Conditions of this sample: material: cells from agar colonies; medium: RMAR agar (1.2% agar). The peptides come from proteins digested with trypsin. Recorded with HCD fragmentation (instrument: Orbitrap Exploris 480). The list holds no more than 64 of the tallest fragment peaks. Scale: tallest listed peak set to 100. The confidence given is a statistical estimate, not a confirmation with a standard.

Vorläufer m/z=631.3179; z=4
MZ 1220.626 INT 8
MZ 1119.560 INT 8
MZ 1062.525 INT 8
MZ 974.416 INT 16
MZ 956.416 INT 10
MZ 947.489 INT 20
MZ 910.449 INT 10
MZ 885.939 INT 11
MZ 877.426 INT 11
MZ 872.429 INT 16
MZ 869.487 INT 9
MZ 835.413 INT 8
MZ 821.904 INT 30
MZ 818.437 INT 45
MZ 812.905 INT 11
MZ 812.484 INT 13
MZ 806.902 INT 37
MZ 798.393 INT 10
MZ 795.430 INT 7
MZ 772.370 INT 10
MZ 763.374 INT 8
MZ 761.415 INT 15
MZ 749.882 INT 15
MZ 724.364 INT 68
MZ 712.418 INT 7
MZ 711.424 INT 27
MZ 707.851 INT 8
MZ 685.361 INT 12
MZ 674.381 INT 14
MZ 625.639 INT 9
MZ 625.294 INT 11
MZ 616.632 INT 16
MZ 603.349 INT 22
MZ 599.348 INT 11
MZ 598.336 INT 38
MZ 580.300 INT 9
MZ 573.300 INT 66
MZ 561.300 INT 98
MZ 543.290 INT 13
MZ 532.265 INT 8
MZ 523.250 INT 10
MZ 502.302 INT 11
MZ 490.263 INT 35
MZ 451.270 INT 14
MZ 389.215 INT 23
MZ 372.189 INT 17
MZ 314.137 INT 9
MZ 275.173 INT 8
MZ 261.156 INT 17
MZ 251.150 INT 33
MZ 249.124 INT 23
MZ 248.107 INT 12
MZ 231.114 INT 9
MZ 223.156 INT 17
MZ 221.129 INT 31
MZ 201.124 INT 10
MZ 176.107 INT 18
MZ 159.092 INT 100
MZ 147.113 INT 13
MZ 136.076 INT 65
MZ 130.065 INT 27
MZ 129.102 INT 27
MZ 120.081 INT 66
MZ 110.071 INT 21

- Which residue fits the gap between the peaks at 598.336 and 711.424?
  The gap is 113.088, which matches leucine or isoleucine (L/I), residue mass 113.084.

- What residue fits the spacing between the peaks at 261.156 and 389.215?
  A difference of 128.059 is observed; it matches glutamine (Q), residue mass 128.059.

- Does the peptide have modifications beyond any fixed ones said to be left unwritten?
  No modification to report.

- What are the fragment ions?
  y1 +K 147.113; y2 +N 261.156; y3 +Q 389.215; y4 +T 490.263; y5 +A 561.300; y6 +Y 724.364; y7 +W 910.449; b2 +HL 251.150; b4 +SL 451.270; b5 +F 598.336; b6 +L 711.424; b8 +TG 869.487; b12²⁺ 685.361; b13²⁺ +E 749.882; b14²⁺ +N 806.902; y1-H2O 129.102; y3-NH3 372.189; y5-H2O 543.290; b14-NH3²⁺ 798.393; a2 223.156; int(LS) 201.124; imm(H) 110.071; imm(F) 120.081; imm(Y) 136.076; imm(W) 159.092

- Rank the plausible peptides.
  HLSLFLTGKQEDENWYATQNK
Estimated probability: 99%